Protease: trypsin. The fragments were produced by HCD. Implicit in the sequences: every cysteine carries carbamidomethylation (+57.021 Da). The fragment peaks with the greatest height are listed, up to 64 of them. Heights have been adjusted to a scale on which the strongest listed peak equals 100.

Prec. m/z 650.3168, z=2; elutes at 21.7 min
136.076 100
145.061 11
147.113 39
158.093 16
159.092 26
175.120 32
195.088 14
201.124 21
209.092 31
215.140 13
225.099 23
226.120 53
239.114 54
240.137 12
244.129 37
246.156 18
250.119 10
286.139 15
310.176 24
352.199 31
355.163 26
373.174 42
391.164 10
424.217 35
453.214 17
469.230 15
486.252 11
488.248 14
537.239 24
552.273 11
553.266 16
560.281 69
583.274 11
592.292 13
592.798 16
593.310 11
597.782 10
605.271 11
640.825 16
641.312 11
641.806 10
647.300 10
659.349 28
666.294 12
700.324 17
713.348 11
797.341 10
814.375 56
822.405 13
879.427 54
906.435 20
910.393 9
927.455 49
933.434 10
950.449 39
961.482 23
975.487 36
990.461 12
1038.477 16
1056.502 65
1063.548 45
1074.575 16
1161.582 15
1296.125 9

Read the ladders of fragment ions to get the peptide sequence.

The precursor at m/z 650.3168 with charge 2+ has a neutral mass of 1298.619 Da.

Series: y; read from: C-terminus; start: water plus a proton (19.018):
y1 147.113: +128.095 = K
y2 310.176: +163.063 = Y
y3 424.217: +114.041 = N
y4 553.266: +129.049 = E
y5 700.324: +147.058 = F
y6 814.375: +114.051 = N
y7 927.455: +113.080 = L/I
y8 1056.502: +129.047 = E
Whole peptide (MH+) minus the last y ion: 243.12 = a gap that fits D + K, or R + S (order open)

In the b series, reading runs from the N-terminus and begins at a proton (1.007):
b2 244.129: +243.122 = a gap that fits D + K, or R + S (order open)
b3 373.174: +129.045 = E
b4 486.252: +113.078 = L/I
b? 990.461: +504.209 = a stretch of undetermined residues
Step from the last b ion to MH+ less water: 291.15 = a gap that fits K + Y (order open)

Sequence with mass gaps: [243.122 Da]ELNFENYK. L is written for L/I.

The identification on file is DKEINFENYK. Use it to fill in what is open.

243.122: DK, 243.122 by calculation
Whole peptide: calculated 1298.614 Da, measured 1298.619.

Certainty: firm
Interpreted peaks:
147.113	y1
310.176	y2
424.217	y3
553.266	y4
700.324	y5
814.375	y6
927.455	y7
1056.502	y8
592.798	y9++
244.129	b2
373.174	b3
486.252	b4
990.461	b8
797.341	y6-NH3
1038.477	y8-H2O
226.120	b2-H2O
355.163	b3-H2O
469.230	b4-NH3
583.274	b5-NH3
641.312	parent-H2O++
641.806	parent-NH3++
391.164	internal NFE
136.076	imm Y